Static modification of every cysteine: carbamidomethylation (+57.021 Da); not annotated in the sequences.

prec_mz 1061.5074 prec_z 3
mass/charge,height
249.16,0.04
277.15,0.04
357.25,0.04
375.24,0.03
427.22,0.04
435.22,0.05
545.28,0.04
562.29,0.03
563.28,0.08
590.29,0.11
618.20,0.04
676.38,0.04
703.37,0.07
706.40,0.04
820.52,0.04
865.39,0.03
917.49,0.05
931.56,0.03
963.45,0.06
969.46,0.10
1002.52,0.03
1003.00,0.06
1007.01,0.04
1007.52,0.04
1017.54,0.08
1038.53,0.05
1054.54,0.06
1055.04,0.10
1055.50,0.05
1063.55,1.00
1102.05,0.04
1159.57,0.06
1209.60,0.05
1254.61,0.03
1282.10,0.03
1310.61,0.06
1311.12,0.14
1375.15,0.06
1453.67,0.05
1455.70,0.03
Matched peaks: a2 = 249.16, b2 = 277.15, y3 = 357.25, b4 = 435.22, b5-H2O = 545.28, b5 = 563.28, b9 = 865.39, y8 = 931.56, y29 3+ = 969.46, y19 2+ = 1002.52, precursor-H2O 3+ = 1055.50, y21 2+ = 1102.05, y22 2+ = 1159.57, y25 2+ = 1282.10, y26 2+ = 1310.61, y29 2+ = 1453.67
Candidate: YIGTQGGGMDQAASCLAHSGSAMLISFNPLK
Posterior probability: 0.90
Not ruled out: none in contention
Modifications: only the fixed ones; Chemical formula: C136H216N38O44S3; Theoretical neutral mass: 3181.4995 Da; Cleavages seen: 9 of 30; Precursor neutral mass: 3181.500 Da; Order not fixed by the main ion series: Y1-I2, G3-T4, G7-M9, Q11-A12, A13-M23, L24-N28, P29-K31

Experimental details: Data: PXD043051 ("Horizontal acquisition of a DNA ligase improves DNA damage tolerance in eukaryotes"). Taxonomy: Adineta vaga. Conditions of this sample: material: whole animal soluble protein extract. Proteins were subjected to digestion with trypsin. The experiment used timsTOF Pro as its mass spectrometer.